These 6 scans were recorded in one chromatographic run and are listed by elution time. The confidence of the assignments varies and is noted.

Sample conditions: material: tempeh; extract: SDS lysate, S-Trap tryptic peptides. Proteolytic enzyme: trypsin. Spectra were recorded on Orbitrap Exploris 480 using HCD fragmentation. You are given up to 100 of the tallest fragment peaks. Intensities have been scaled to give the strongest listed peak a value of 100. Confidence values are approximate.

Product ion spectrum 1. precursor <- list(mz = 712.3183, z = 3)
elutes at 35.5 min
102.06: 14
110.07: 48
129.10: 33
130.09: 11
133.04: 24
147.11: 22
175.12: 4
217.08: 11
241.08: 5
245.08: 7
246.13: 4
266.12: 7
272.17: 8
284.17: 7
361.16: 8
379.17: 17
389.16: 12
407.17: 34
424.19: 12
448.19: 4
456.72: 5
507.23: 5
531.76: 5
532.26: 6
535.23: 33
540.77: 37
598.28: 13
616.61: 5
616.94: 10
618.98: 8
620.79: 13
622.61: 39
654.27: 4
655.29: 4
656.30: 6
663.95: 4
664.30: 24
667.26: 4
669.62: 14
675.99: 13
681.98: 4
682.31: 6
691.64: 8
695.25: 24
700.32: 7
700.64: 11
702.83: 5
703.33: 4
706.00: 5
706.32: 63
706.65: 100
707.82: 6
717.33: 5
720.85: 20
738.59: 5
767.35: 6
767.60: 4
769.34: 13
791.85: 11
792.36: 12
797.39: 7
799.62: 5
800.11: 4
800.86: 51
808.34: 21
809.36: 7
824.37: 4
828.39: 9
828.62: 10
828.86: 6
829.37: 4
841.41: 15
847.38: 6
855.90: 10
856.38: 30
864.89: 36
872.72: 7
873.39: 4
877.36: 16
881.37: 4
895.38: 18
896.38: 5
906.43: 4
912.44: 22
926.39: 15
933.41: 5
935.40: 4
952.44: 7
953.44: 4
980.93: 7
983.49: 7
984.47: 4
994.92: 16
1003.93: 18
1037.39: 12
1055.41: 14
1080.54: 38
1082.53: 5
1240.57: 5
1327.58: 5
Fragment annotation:
110.07 → immonium H
129.10 → y1-H2O
130.09 → y1-NH3
133.04 → immonium C(cam)
147.11 → y1
266.12 → int(HQ)
284.17 → y2
379.17 → a4
389.16 → b4-H2O
407.17 → b4
448.19 → b8 2+
507.23 → a5
532.26 → y10-NH3 2+
535.23 → b5
540.77 → y10 2+
598.28 → y5
620.79 → y11 2+
622.61 → y16 3+
655.29 → y12-H2O 2+
656.30 → y17 3+
664.30 → y12 2+
667.26 → a6
695.25 → b6
706.32 → precursor-H2O 3+
706.65 → precursor-NH3 3+
720.85 → y13 2+
769.34 → b14 2+
791.85 → y14-H2O 2+
792.36 → y14-NH3 2+
800.86 → y14 2+
808.34 → b7
809.36 → b15-NH3 2+
841.41 → y7
856.38 → y15-NH3 2+
864.89 → y15 2+
877.36 → b8-H2O
895.38 → b8
912.44 → y8
926.39 → b17 2+
933.41 → y16 2+
983.49 → y9
994.92 → b18 2+
1037.39 → b9-H2O
1055.41 → b9
1080.54 → y10
1240.57 → y11
Candidate sequences:
1. AN(-nh3)THQC(cam)LSC(cam)PAASRPGC(cam)HK, leaning, 70%

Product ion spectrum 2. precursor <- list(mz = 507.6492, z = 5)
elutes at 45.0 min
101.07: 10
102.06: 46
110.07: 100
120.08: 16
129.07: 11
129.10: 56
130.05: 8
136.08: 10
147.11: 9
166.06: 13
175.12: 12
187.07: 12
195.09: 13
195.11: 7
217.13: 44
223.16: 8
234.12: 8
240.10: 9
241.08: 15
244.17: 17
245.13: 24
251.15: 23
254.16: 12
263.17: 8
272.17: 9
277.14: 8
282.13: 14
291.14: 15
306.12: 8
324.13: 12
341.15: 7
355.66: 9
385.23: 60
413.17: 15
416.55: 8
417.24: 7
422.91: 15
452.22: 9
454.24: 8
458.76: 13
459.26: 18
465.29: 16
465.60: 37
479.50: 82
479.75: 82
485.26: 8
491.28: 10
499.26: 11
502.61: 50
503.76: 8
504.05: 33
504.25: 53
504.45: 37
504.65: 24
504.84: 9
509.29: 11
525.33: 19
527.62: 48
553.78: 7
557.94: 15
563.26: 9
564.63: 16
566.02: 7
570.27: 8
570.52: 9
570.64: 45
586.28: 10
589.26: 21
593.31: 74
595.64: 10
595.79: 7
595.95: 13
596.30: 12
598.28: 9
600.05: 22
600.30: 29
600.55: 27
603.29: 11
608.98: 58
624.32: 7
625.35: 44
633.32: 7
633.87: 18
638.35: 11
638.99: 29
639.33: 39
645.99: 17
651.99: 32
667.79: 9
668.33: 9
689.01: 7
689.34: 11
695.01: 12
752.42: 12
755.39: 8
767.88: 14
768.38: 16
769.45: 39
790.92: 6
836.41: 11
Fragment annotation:
101.07 → immonium Q
102.06 → immonium E
110.07 → immonium H
120.08 → immonium F
175.12 → y1
187.07 → int(GE)
195.09 → b2
217.13 → int(PF-CO)
245.13 → int(PF)
254.16 → y2-H2O
263.17 → y4 2+
272.17 → y2
282.13 → b5-H2O 2+
291.14 → b5 2+
306.12 → b3-H2O
324.13 → b3
355.66 → b6 2+
385.23 → y6 2+
413.17 → b7 2+
422.91 → y10 3+
452.22 → b4
458.76 → y7 2+
465.60 → y11 3+
504.05 → precursor-H2O 5+
504.25 → precursor-NH3 5+
504.45 → precursor-NH3 5+ isotope
504.65 → precursor-NH3 5+ 2nd isotope
525.33 → y4
527.62 → y13 3+
563.26 → b5-H2O
570.64 → y14 3+
589.26 → b15 3+
608.98 → y15 3+
625.35 → y10-NH3 2+
633.87 → y10 2+
651.99 → y16 3+
695.01 → y17 3+
752.42 → y6-NH3
769.45 → y6
790.92 → y13 2+
Candidate sequences:
1. HGEKEEDEGEQPRPFPFPRPR, confident, 99%
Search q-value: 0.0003

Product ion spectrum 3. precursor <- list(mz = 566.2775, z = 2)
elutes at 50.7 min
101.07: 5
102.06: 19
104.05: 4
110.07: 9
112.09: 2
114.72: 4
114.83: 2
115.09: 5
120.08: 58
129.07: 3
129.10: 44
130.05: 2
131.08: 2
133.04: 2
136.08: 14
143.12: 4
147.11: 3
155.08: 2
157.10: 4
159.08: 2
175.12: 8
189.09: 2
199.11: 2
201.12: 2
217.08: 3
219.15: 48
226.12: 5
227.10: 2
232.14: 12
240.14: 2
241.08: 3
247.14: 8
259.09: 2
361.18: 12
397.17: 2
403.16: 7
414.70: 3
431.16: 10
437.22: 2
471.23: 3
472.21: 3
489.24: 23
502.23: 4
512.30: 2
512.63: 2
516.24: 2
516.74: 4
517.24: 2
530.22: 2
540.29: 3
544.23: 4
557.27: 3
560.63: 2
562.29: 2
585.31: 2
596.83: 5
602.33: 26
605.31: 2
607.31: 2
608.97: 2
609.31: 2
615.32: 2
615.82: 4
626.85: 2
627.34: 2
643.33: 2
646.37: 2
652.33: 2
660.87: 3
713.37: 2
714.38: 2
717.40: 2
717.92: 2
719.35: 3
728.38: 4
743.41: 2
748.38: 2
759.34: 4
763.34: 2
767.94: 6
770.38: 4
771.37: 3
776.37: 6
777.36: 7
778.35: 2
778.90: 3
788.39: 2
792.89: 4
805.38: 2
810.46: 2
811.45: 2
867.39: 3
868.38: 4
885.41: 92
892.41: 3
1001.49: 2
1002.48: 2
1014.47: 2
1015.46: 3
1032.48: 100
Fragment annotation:
101.07 → immonium Q
102.06 → immonium E
112.09 → immonium R-NH3
120.08 → immonium F
175.12 → y1
219.15 → a2
232.14 → y2
247.14 → b2
361.18 → y3
397.17 → int(D(-h2o)GEL)
431.16 → int(FD(-h2o)GE)
471.23 → y4-H2O
472.21 → y4-NH3
489.24 → y4
516.74 → y9 2+
557.27 → precursor-H2O 2+
602.33 → y5
713.37 → y6-H2O
770.38 → y7-H2O
771.37 → b7
788.39 → y7
867.39 → y8-H2O
868.38 → y8-NH3
885.41 → y8
1014.47 → y9-H2O
1015.46 → y9-NH3
1032.48 → y9
Candidate sequences:
1. VFD(-h2o)GELQEGR, leaning, 70%
2. VFDGE(-h2o)LQEGR, doubtful, 15%
Positional isomers that this scan does not fully resolve.

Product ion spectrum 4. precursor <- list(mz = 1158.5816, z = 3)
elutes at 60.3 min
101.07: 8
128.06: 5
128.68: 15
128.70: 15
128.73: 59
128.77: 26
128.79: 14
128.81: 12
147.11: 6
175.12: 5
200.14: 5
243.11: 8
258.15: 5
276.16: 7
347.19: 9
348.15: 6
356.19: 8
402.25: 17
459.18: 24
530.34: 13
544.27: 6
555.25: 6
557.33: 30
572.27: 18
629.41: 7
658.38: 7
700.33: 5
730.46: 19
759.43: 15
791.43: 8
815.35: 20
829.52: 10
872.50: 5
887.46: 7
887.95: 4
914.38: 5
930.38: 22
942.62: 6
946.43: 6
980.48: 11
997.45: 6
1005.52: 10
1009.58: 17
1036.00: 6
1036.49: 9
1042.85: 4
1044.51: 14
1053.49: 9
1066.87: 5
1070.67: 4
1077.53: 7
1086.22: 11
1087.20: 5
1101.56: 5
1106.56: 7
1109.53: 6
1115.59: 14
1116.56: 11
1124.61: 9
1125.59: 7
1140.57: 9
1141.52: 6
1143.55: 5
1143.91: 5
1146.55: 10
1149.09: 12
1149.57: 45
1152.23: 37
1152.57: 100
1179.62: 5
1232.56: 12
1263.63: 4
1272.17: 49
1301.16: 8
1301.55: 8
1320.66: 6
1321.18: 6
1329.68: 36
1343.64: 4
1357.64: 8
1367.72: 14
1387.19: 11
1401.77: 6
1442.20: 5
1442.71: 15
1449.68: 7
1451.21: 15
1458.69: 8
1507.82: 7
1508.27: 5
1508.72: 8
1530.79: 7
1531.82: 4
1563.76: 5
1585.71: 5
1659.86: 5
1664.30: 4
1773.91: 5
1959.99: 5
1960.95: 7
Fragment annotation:
101.07 → immonium Q
147.11 → y1
200.14 → int(AK)
243.11 → int(NQ)
258.15 → y2-H2O
276.16 → y2
347.19 → y3
356.19 → int(NQI)
459.18 → b4
544.27 → a5
555.25 → b5-NH3
557.33 → y5
572.27 → b5
658.38 → y6
700.33 → b6
759.43 → y7
791.43 → y15 2+
815.35 → b7
872.50 → y8
930.38 → b8
946.43 → b18 2+
1005.52 → y20 2+
1009.58 → y9
1053.49 → b20 2+
1086.22 → y31 3+
1106.56 → y22-H2O 2+
1115.59 → y22 2+
1124.61 → y10
1152.23 → precursor-H2O 3+
1152.57 → precursor-NH3 3+
1179.62 → y23 2+
1232.56 → b24 2+
1263.63 → y25-NH3 2+
1272.17 → y25 2+
1320.66 → y26-H2O 2+
1321.18 → y26-NH3 2+
1329.68 → y26 2+
1357.64 → b26 2+
1367.72 → y13
1387.19 → y27 2+
1442.20 → y28-H2O 2+
1442.71 → y28-NH3 2+
1449.68 → b28-H2O 2+
1451.21 → y28 2+
1458.69 → b28 2+
1563.76 → b30 2+
Candidate sequences:
1. SENQIQDN(deam)GQKGYGGAKDTIGSVDHITTPLAEK via the M+1 peak, fairly confident, 90%

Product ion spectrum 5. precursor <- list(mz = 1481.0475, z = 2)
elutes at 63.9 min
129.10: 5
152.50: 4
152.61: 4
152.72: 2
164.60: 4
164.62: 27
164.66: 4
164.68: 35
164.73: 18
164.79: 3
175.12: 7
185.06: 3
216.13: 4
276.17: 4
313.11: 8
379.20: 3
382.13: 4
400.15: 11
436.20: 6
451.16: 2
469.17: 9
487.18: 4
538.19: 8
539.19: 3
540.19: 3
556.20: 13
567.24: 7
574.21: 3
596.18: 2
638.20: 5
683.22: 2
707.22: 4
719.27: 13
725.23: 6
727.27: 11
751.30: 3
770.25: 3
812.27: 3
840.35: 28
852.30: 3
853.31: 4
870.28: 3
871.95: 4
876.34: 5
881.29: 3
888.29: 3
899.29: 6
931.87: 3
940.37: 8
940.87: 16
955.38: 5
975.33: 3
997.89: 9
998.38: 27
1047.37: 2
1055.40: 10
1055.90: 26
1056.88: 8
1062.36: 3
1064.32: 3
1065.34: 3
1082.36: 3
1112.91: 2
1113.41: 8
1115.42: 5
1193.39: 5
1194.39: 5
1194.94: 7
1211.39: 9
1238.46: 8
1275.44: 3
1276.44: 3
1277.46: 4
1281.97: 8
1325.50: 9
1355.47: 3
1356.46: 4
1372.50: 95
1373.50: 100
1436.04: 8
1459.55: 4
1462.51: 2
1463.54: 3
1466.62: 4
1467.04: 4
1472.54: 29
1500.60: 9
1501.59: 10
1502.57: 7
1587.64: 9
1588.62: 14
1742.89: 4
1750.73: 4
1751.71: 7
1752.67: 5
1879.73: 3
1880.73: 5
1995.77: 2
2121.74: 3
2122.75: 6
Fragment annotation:
175.12 → y1
185.06 → b2
216.13 → int(SK)
276.17 → y2
313.11 → b3
379.20 → int(YSK)
382.13 → b4-H2O
400.15 → b4
436.20 → y3
469.17 → b5-H2O
487.18 → b5
556.20 → b6-H2O
567.24 → y4
574.21 → b6
719.27 → b7-H2O
727.27 → y5
840.35 → y6
852.30 → b8
931.87 → y14-NH3 2+
940.37 → y14 2+
940.87 → y14 2+ isotope
955.38 → y7
997.89 → y15 2+
1055.40 → y16 2+
1065.34 → b10-NH3
1082.36 → b10
1112.91 → y17 2+
1115.42 → y8
1193.39 → b11-H2O
1194.39 → b11-H2O isotope
1211.39 → b11
1275.44 → y9
1276.44 → y9 isotope
1355.47 → y10-NH3
1356.46 → b12-H2O
1372.50 → y10
1373.50 → y10 isotope
1472.54 → precursor-NH3 2+
1500.60 → y11
1501.59 → y11 isotope
1587.64 → y12
1879.73 → y14
1880.73 → y14 isotope
2121.74 → b18
2122.75 → b18 isotope
Candidate sequences:
1. S(-h2o)DQSSSYDDDEYSKPC(cam)C(cam)DLC(cam)MC(cam)TR, tentative, 50%
2. SD(-h2o)QSSSYDDDEYSKPC(cam)C(cam)DLC(cam)MC(cam)TR, doubtful, 30%
3. SDQS(-h2o)SSYDDDEYSKPC(cam)C(cam)DLC(cam)MC(cam)TR, doubtful, 5%
Positional isomers that this scan does not fully resolve.

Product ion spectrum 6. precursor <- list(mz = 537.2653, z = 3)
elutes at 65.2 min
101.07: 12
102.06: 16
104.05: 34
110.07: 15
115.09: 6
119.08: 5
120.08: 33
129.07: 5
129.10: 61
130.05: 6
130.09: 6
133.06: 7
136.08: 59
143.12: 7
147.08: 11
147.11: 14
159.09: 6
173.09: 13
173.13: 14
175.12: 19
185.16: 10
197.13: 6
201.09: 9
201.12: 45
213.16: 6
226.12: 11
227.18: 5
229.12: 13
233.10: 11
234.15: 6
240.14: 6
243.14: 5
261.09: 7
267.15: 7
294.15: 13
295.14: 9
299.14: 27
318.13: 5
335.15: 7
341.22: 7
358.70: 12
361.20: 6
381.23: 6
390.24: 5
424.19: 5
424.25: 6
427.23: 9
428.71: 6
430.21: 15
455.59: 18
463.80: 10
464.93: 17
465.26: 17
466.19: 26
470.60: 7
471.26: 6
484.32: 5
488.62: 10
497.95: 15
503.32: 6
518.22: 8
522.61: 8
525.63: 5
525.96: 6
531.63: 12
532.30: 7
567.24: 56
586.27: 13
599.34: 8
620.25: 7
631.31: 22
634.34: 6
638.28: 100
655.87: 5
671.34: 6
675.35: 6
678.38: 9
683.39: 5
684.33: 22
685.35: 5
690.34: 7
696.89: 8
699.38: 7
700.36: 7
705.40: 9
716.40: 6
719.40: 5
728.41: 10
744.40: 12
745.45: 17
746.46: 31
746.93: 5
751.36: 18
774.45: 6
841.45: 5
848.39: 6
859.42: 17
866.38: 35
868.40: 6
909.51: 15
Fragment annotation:
102.06 → immonium E
104.05 → immonium M
175.12 → y1
233.10 → a2
261.09 → b2
318.13 → y2-NH3
335.15 → y2
430.21 → b7 2+
466.19 → y3
518.22 → b4
567.24 → y4
631.31 → b5
638.28 → y5
675.35 → y11 2+
716.40 → a6
744.40 → b6
751.36 → y6
859.42 → b7
866.38 → y7
Candidate sequences:
1. MEKELIN(deam)LATMC(cam)R, confident, 99%
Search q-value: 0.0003